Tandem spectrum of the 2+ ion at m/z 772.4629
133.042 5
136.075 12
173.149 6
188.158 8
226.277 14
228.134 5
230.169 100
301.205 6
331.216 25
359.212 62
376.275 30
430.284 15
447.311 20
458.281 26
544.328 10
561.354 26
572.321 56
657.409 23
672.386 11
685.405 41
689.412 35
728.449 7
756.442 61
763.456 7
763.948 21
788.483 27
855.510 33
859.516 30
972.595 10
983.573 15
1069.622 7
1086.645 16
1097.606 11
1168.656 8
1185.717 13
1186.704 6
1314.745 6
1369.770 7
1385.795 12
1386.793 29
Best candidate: [TMT6plex]-EVNLAVQNAK[TMT6plex]
Match confidence: 0.99
Lower-ranked matches: none in contention
Mods: a TMT 6/10/11-plex tag on the N-terminus and a TMT 6/10/11-plex tag on K10
Formula: C62[13C]8H120N16[15N]2O20
Calculated monoisotopic mass: 1542.9135 Da
Error: -1.5 ppm
Explained intensity: 87%
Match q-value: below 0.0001
Protein: 4-trimethylaminobutyraldehyde dehydrogenase (ALDH9A1, P49189)
Protein positions: 50-59
Precursor neutral mass: 1542.911 Da
Order taken from the database: none
Fragment annotation:
m/z 376.275: y1+
m/z 447.311: y2+
m/z 561.354: y3+
m/z 689.412: y4+
m/z 788.483: y5+
m/z 859.516: y6+
m/z 972.595: y7+
m/z 1086.645: y8+
m/z 1185.717: y9+
m/z 359.212: b1+
m/z 458.281: b2+
m/z 572.321: b3+
m/z 685.405: b4+
m/z 756.442: b5+
m/z 855.510: b6+
m/z 983.573: b7+
m/z 1097.606: b8+
m/z 1168.656: b9+
m/z 672.386: y4-NH3+
m/z 1069.622: y8-NH3+
m/z 331.216: a1+
m/z 430.284: a2+
m/z 544.328: a3+
m/z 657.409: a4+
m/z 728.449: a5+
m/z 763.456: p-H2O++
m/z 763.948: p-NH3++
m/z 228.134: int(NL)
m/z 230.169: tag ion

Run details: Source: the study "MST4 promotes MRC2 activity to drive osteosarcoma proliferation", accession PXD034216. Organism(s): Homo sapiens. Peptides were produced with trypsin as the protease. Spectra were recorded on Orbitrap Fusion using HCD fragmentation.